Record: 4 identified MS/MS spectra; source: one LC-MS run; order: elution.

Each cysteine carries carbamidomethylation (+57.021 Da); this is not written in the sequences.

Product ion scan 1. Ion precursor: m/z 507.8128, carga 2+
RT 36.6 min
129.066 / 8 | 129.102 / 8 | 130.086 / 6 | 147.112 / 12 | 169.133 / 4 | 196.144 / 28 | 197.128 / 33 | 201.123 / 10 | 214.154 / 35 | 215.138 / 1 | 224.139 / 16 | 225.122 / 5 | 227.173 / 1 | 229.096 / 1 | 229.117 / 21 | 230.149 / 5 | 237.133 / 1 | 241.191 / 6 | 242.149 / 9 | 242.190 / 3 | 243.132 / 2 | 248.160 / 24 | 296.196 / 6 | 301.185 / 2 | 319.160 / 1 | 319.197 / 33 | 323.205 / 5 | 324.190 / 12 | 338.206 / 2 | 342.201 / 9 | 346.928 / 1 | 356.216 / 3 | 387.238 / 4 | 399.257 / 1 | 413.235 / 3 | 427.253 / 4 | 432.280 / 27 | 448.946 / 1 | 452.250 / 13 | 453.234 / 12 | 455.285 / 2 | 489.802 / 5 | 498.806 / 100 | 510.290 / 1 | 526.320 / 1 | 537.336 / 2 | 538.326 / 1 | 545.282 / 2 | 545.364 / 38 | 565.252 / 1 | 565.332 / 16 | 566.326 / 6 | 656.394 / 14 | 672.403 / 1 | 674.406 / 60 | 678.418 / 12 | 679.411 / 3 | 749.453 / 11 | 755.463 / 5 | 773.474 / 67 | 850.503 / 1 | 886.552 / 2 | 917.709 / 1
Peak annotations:
  147.112 y1 +K
  248.160 y2 +T
  319.197 y3 +A
  432.280 y4 +I
  545.364 y5 +I
  674.406 y6 +E
  773.474 y7 +V
  387.238 y7²⁺
  886.552 y8 +I
  242.149 b2 +QI
  129.102 y1-H2O
  130.086 y1-NH3
  230.149 y2-H2O
  301.185 y3-H2O
  656.394 y6-H2O
  755.463 y7-H2O
  224.139 b2-H2O
  225.122 b2-NH3
  323.205 b3-H2O
  324.190 b3-NH3
  452.250 b4-H2O
  453.234 b4-NH3
  565.332 b5-H2O
  678.418 b6-H2O
  749.453 b7-H2O
  850.503 b8-H2O
  214.154 a2
  498.806 precursor-H2O²⁺
  201.123 internal VE-CO
  215.138 internal EI-CO
  227.173 internal II
  229.117 internal VE
  243.132 internal EI
  338.206 internal EII-H2O
  342.201 internal IVE
  356.216 internal EII
  399.257 internal IIAT
  427.253 internal EIIA
  455.285 internal IVEI
Peptide matches:
- QIVEIIATK (confidence 99%)

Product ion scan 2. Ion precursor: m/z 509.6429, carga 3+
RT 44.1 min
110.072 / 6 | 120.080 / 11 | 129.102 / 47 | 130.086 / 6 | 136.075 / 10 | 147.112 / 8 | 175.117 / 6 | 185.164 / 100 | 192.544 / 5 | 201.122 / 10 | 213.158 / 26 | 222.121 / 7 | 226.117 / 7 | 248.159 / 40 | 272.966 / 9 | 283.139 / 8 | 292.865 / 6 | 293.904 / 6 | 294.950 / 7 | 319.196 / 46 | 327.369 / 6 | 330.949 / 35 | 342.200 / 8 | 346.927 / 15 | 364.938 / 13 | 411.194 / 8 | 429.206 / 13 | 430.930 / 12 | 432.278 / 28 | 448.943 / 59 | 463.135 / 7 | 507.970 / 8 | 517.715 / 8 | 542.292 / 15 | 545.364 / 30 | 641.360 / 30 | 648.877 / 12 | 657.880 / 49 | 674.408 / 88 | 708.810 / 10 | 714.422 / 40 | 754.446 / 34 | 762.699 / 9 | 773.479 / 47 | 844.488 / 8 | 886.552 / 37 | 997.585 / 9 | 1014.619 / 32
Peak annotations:
  147.112 y1 +K
  248.159 y2 +T
  319.196 y3 +A
  432.278 y4 +I
  545.364 y5 +I
  674.408 y6 +E
  773.479 y7 +V
  886.552 y8 +I
  1014.619 y9 +Q
  657.880 y12²⁺ +GDK
  714.422 y13²⁺ +L
  213.158 b2 +VL
  641.360 b6
  754.446 b7 +I
  129.102 y1-H2O
  130.086 y1-NH3
  997.585 y9-NH3
  648.877 y12-H2O²⁺
  185.164 a2
  342.200 internal IVE
  429.206 internal GDKQ
Peptide matches:
- VLGDKQIVEIIATK (confidence 99%)

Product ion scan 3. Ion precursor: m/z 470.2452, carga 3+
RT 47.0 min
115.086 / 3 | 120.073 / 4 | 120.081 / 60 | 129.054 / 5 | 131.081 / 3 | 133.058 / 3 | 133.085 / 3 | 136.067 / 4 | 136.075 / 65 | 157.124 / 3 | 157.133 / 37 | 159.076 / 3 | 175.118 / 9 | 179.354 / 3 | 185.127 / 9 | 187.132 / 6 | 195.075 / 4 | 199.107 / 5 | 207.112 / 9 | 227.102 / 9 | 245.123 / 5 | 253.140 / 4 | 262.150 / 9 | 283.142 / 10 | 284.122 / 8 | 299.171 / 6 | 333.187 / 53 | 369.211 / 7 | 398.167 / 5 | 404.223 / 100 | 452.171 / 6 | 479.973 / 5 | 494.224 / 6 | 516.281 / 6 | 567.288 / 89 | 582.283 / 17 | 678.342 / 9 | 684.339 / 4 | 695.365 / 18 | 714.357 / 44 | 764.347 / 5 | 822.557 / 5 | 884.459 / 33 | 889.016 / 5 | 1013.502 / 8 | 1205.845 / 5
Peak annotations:
  175.118 y1 +R
  262.150 y2 +S
  333.187 y3 +A
  404.223 y4 +A
  567.288 y5 +Y
  714.357 y6 +F
  884.459 y8 +GL
  1013.502 y9 +E
  185.127 b2 +AI
  299.171 b3 +N
  582.283 b6 +PEG
  695.365 b7 +L
  245.123 y2-NH3
  678.342 b7-NH3
  157.133 a2
  131.081 internal AS-CO
  159.076 internal AS
  199.107 internal PE-CO
  227.102 internal PE
  284.122 internal PEG
  398.167 internal NPEG
  120.081 F immonium
  136.075 Y immonium
Peptide matches:
- AINPEGLFYAASR (confidence 99%)

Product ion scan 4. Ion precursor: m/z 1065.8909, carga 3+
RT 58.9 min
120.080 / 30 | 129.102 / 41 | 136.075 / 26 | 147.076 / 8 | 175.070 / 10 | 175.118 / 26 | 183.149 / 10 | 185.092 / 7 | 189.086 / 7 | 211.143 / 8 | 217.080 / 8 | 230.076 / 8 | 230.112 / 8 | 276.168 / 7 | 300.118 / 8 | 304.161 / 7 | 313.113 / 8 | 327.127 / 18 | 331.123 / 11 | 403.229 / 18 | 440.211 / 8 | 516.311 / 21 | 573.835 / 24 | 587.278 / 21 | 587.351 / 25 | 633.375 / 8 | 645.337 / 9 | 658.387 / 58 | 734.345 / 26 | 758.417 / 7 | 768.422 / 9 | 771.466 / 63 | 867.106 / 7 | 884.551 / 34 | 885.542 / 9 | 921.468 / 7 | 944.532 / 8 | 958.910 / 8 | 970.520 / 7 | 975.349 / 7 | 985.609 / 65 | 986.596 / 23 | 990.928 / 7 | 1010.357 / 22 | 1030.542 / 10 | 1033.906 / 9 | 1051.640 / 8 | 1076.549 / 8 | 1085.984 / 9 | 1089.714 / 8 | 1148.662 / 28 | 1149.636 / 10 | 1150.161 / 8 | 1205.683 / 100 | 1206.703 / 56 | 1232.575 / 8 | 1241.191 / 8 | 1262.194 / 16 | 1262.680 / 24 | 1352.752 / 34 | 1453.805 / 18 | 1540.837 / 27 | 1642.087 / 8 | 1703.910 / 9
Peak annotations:
  175.118 y1 +R
  304.161 y2 +E
  403.229 y3 +V
  516.311 y4 +I
  587.351 y5 +A
  658.387 y6 +A
  771.466 y7 +L
  884.551 y8 +L
  985.609 y9 +T
  1148.662 y10 +Y
  1205.683 y11 +G
  1352.752 y12 +F
  1453.805 y13 +T
  1540.837 y14 +S
  1703.910 y15 +Y
  230.076 b2 +ND
  327.127 b3 +P
  440.211 b4 +L
  587.278 b5 +F
  734.345 b6 +F
  183.149 internal PL-CO
  189.086 internal ST
  211.143 internal PL
  276.168 internal FK
  633.375 internal PLFFK
  120.080 F immonium
  136.075 Y immonium
Peptide matches:
- NDPLFFKPGSQFLYSTFGYTLLAAIVER selected as M+1 (confidence 90%)

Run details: Species of origin: Homo sapiens. The peptides come from proteins digested with trypsin. The experiment used HCD for fragmentation.